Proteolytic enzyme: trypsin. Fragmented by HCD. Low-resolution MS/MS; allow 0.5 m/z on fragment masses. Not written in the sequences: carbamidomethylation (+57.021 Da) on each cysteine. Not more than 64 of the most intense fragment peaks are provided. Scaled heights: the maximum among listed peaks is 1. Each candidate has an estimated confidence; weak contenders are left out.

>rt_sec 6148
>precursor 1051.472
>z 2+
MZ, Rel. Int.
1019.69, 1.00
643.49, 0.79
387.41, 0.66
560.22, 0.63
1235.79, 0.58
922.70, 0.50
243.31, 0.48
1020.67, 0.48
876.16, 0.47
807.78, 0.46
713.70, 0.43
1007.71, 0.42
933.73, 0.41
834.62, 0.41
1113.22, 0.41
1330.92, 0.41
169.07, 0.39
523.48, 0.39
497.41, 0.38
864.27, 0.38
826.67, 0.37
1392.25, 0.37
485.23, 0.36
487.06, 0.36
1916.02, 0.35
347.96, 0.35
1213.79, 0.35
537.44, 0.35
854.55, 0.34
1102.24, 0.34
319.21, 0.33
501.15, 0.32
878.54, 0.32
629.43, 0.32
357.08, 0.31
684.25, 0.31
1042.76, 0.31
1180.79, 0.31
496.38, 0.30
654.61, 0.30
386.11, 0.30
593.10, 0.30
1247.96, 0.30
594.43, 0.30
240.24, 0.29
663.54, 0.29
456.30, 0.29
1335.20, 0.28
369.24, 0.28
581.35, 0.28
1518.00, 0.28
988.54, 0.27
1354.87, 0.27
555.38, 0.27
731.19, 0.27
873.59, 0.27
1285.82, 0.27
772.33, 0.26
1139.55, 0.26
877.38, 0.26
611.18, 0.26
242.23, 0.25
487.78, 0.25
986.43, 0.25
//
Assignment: (-17.03)-QPGDDFEVIVPPEDGYGER
Match confidence: 90%
PTMs: cyclisation to pyroglutamate on the N-terminus
Monoisotopic mass: 2100.9276 Da
Matched intensity: 24%
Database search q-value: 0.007
Organism: Deinococcus radiodurans
Neutral mass: 2100.929 Da
Ions assigned: 581.35 = y5 | 922.70 = y8 | 1019.69 = y9 | 560.22 = y10++ | 1330.92 = y12 | 496.38 = b5 | 643.49 = b6 | 772.33 = b7 | 1180.79 = b11 | 854.55 = b8-NH3 | 1042.76 = precursor-H2O++ | 1020.67 = y9 M+1